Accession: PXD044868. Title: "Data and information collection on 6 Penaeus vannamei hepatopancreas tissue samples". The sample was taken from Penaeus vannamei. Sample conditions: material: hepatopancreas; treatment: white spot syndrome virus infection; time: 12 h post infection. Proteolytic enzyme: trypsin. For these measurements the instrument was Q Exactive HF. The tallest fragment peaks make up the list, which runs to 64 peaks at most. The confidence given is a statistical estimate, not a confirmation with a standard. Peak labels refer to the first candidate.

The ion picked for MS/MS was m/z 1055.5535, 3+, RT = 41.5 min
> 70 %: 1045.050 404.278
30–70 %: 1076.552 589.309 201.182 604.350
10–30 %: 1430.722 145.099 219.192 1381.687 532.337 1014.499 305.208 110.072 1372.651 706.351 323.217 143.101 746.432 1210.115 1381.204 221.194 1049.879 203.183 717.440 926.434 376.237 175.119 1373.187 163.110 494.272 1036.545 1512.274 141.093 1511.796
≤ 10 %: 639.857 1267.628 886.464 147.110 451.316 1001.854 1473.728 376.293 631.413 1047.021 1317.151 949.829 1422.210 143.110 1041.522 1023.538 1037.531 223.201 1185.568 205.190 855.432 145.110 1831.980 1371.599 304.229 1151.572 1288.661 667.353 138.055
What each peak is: {"y4": 589.309, "y8": 1014.499, "y9": 1151.572, "y15": 1831.980, "y17++": 1045.050, "y20++": 1210.115, "y21++": 1267.628, "y22++": 1317.151, "y23++": 1381.204, "b1": 404.278, "b2": 532.337, "b3": 631.413, "b4": 746.432, "b7": 1076.552, "b9++": 667.353, "b20++": 1288.661, "y17-NH3++": 1036.545, "y23-NH3++": 1372.651, "a1": 376.293, "precursor-NH3+++": 1049.879, "Imm-H": 110.072}
Top candidate: (itraq8)-VQVDNTDTRPIQLQTHPNVDRDLW
Assignment confidence: 90%
Modified residues: an iTRAQ 8-plex tag on the N-terminus; Calculated monoisotopic mass: 3163.6317 Da; Precursor error: +2.2 ppm; Matched intensity: 46%; Backbone bonds with an ion: 9 of 23; Protein match: Coatomer subunit delta (C7M84_024141, A0A423U1U4); Species: Penaeus vannamei; Cleavage: one end was not made by the enzyme